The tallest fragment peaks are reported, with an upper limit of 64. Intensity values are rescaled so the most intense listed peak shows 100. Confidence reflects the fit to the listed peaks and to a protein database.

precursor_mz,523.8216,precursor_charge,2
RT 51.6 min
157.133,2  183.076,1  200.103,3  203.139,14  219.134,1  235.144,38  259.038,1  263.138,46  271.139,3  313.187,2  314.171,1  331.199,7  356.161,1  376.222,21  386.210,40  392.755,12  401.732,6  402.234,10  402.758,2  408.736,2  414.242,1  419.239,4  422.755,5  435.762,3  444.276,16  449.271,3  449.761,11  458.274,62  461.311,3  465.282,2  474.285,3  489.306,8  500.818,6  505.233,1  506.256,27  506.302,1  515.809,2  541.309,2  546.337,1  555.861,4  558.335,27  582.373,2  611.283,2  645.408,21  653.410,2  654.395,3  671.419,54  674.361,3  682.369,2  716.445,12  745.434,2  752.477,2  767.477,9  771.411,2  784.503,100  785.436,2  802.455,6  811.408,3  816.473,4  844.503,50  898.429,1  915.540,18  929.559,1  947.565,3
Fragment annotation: y2 = 203.139; y3 = 331.199; y4 = 402.234; y5 = 558.335; y6 = 671.419; y7 = 784.503; y7++ = 392.755; y8 = 947.565; y8++ = 474.285; b2 = 263.138; b3 = 376.222; b4 = 489.306; b5 = 645.408; b6 = 716.445; b7 = 844.503; b7++ = 422.755; b8 = 915.540; b8++ = 458.274; y3-H2O = 313.187; y3-NH3 = 314.171; y5-NH3 = 541.309; y6-NH3 = 654.395; y7-NH3 = 767.477; b7-NH3++ = 414.242; b8-H2O++ = 449.271; b8-NH3++ = 449.761; a2 = 235.144; a4 = 461.311; int(AQ) = 200.103; int(AQA) = 271.139; int(YILR) = 546.337
Likeliest peptide: VYILRAQAI (almost certain, 99%)
Elemental formula: C49H83N13O12
Calculated mass: 1045.6284 Da
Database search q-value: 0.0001
Protein's organism: Homo sapiens
Observed mass: 1045.629 Da
Order taken from the database: none

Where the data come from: Sample origin: Homo sapiens. The study implements ion mobility timsTOF mass spectrometry for immunopeptidomics of HLA-presented peptides and compares it with orbitrap-based immunopeptidomics on benign and malignant primary samples of solid tissue and hematological origin. Benign tissue immunopeptidomes were used to build reference databases and to identify tumor antigens. Sample details: extract: HLA ligand immunoaffinity purification; method: Orbitrap Fusion Lumos DDA. The experiment did not involve protease digestion of the sample. Fragmentation method: CID.